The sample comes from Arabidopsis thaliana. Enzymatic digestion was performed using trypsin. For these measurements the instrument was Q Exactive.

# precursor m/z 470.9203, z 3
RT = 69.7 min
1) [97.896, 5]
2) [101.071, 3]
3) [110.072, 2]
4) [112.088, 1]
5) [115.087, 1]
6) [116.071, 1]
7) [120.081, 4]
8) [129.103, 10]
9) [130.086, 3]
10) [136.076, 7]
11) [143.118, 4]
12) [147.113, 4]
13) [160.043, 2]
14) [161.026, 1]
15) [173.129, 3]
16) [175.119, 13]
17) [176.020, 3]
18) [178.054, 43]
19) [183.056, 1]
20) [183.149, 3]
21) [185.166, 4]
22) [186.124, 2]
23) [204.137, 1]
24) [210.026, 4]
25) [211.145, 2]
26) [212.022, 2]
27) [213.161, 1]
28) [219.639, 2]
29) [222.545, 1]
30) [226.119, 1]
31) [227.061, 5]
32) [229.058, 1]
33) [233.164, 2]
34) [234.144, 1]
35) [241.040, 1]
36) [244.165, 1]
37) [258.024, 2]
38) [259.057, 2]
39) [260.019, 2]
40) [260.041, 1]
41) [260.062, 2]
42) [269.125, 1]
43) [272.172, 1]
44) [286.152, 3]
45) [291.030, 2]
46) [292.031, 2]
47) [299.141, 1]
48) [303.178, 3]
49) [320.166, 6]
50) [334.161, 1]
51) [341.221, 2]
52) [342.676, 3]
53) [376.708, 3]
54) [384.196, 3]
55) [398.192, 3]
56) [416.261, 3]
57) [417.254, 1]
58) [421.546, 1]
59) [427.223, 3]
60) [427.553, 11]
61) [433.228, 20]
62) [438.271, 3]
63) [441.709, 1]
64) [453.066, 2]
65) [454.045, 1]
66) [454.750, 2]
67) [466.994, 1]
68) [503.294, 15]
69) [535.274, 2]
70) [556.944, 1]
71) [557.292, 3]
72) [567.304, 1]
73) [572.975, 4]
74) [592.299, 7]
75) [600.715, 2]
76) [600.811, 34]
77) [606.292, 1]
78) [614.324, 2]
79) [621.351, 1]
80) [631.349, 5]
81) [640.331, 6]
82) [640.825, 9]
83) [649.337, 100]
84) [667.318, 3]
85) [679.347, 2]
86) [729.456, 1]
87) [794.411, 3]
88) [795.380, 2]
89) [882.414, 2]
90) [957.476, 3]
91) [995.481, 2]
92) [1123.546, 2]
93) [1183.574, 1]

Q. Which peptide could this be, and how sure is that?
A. {"LPSRYYQSLQR": "99%"}

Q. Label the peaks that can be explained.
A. {"y10++": 649.337, "y9++": 600.811, "y10+++": 433.228, "y4": 503.294, "y1": 175.119, "y10-NH3++": 640.825, "Imm-Y": 136.076, "y9-NH3++": 592.299, "y10-H2O++": 640.331, "y5": 631.349, "y2": 303.178, "y3": 416.261, "int. PSRYY": 667.318, "Imm-Q": 101.071, "y8++": 557.292, "y2-NH3": 286.152, "a2": 183.149, "y7": 957.476, "y6": 794.411, "b2": 211.145, "int. PSRYYQ": 795.380, "y5-NH3": 614.324, "b8": 995.481, "Imm-R-NH3": 112.088, "y9-NH3": 1183.574}